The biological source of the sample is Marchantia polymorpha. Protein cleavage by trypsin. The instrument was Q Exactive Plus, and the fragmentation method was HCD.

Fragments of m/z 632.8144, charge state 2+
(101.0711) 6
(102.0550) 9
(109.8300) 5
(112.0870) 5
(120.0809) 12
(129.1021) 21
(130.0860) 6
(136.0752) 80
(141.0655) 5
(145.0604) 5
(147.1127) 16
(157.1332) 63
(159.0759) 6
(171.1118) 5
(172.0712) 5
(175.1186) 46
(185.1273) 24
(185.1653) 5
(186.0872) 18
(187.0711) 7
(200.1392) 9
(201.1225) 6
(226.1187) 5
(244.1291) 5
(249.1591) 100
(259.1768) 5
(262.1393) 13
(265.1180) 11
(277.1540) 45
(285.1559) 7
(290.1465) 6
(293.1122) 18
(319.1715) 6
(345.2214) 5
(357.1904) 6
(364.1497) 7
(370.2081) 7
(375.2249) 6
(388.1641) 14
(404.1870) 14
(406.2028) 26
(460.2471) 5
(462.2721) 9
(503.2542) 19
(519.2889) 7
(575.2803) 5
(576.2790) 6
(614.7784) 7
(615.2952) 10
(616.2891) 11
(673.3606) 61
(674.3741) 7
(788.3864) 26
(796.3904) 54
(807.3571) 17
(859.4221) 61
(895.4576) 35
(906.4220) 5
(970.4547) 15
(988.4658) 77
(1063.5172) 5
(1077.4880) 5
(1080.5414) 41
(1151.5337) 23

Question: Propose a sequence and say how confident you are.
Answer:
1. IYEADGLVNDR - near certain

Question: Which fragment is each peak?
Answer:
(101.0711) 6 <n/a>
(102.0550) 9 <Imm-E>
(109.8300) 5 <n/a>
(112.0870) 5 <Imm-R-NH3>
(120.0809) 12 <n/a>
(129.1021) 21 <n/a>
(130.0860) 6 <n/a>
(136.0752) 80 <Imm-Y>
(141.0655) 5 <n/a>
(145.0604) 5 <n/a>
(147.1127) 16 <n/a>
(157.1332) 63 <n/a>
(159.0759) 6 <int. AD-CO>
(171.1118) 5 <int. GL>
(172.0712) 5 <n/a>
(175.1186) 46 <y1>
(185.1273) 24 <n/a>
(185.1653) 5 <n/a>
(186.0872) 18 <n/a>
(187.0711) 7 <int. AD>
(200.1392) 9 <n/a>
(201.1225) 6 <n/a>
(226.1187) 5 <n/a>
(244.1291) 5 <n/a>
(249.1591) 100 <a2>
(259.1768) 5 <n/a>
(262.1393) 13 <n/a>
(265.1180) 11 <int. YE-CO>
(277.1540) 45 <b2>
(285.1559) 7 <n/a>
(290.1465) 6 <y2>
(293.1122) 18 <int. YE>
(319.1715) 6 <n/a>
(345.2214) 5 <n/a>
(357.1904) 6 <n/a>
(364.1497) 7 <int. YEA>
(370.2081) 7 <n/a>
(375.2249) 6 <n/a>
(388.1641) 14 <n/a>
(404.1870) 14 <y3>
(406.2028) 26 <b3>
(460.2471) 5 <n/a>
(462.2721) 9 <n/a>
(503.2542) 19 <y4>
(519.2889) 7 <n/a>
(575.2803) 5 <n/a>
(576.2790) 6 <n/a>
(614.7784) 7 <n/a>
(615.2952) 10 <n/a>
(616.2891) 11 <n/a>
(673.3606) 61 <y6>
(674.3741) 7 <n/a>
(788.3864) 26 <y7>
(796.3904) 54 <n/a>
(807.3571) 17 <n/a>
(859.4221) 61 <y8>
(895.4576) 35 <n/a>
(906.4220) 5 <n/a>
(970.4547) 15 <y9-H2O>
(988.4658) 77 <y9>
(1063.5172) 5 <n/a>
(1077.4880) 5 <n/a>
(1080.5414) 41 <n/a>
(1151.5337) 23 <y10>
Likely also present: AIGQVYNISGSR/2 at m/z 632.84, with 185.1273 -> b2, 319.1715 -> y3, 370.2081 -> b4, 519.2889 -> y5, 796.3904 -> y7, 895.4576 -> y8, 1080.5414 -> y10